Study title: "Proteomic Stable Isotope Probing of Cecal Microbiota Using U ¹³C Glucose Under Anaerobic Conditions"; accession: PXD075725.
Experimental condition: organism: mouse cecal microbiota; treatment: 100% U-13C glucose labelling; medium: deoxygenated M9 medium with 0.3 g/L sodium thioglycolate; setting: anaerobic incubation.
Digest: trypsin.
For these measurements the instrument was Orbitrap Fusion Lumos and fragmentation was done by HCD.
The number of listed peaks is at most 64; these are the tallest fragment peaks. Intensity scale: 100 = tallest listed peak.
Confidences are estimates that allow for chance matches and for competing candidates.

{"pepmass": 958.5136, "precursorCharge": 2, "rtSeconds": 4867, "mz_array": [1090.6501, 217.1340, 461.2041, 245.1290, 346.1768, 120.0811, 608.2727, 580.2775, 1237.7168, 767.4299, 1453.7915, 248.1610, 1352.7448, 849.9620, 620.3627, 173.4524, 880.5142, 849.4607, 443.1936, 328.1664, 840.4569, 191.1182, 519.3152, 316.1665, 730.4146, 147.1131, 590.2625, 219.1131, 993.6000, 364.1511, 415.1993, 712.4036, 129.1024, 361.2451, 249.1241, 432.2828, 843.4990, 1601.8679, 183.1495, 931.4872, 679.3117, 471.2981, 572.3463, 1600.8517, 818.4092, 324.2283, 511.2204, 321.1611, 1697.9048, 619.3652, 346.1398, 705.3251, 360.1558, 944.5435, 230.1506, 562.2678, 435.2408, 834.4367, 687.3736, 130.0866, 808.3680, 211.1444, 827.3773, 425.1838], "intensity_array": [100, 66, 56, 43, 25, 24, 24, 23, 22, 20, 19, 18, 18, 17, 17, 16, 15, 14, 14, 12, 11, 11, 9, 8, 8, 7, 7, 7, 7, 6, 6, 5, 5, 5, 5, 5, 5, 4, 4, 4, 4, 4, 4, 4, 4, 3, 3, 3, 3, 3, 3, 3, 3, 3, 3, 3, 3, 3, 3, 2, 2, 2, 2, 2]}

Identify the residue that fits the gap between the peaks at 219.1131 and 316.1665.
The gap is 97.0534, which matches proline (P), residue mass 97.0528.

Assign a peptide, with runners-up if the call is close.
1. FAPFTDFPILFTSAITK - 0.99

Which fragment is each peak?
120.0811,imm. F
129.1024,y1-H2O
130.0866,y1-NH3
147.1131,y1
183.1495,internal PI-CO
191.1182,a2
211.1444,internal PI
217.1340,internal PF-CO
219.1131,b2
230.1506,y2-H2O
245.1290,internal PF
248.1610,y2
249.1241,internal FT
316.1665,b3
324.2283,internal PIL
328.1664,internal PFT-H2O
346.1398,internal FTD-H2O
346.1768,internal PFT
360.1558,internal DFP
361.2451,y3
364.1511,internal FTD
432.2828,y4
461.2041,internal PFTD
471.2981,internal FPIL
511.2204,internal FTDF
519.3152,y5
572.3463,internal PILFT
608.2727,internal PFTDF
619.3652,y11++
620.3627,y6
679.3117,b6
705.3251,internal PFTDFP
767.4299,y7
808.3680,b7-H2O
840.4569,y15-H2O++
849.4607,y15++
849.9620,y15++ isotope
880.5142,y8
993.6000,y9
1090.6501,y10
1237.7168,y11
1352.7448,y12
1453.7915,y13
1600.8517,y14
1601.8679,y14 isotope
1697.9048,y15

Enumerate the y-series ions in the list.
y1, y2, y3, y4, y5, y6, y7, y8, y9, y10, y11, y12, y13, y14 and y15.